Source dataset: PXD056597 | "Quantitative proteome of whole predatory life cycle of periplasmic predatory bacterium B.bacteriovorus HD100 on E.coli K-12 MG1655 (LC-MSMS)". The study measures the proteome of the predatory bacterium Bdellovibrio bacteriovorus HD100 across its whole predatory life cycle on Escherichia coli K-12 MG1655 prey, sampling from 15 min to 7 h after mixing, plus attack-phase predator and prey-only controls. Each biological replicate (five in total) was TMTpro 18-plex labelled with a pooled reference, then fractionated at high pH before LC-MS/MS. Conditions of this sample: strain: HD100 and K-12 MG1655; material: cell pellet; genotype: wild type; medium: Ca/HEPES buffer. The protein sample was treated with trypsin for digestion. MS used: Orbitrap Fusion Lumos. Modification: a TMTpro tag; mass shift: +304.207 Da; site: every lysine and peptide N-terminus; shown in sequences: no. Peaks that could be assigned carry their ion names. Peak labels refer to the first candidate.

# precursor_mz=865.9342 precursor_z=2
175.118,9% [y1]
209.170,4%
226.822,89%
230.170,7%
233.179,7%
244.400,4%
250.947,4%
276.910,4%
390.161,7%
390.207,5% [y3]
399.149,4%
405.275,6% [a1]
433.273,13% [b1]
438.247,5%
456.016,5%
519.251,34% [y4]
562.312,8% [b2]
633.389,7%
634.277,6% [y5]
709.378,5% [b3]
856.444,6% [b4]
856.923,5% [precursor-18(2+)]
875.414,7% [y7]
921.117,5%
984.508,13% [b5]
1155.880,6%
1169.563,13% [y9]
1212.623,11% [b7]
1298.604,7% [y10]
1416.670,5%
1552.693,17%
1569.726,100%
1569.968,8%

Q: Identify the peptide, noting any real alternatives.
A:
1) QEFFQIDENTR (confidence 0.99)

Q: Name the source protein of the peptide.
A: Regulatory protein (phcB, Q6MIS7), residues 9 to 19.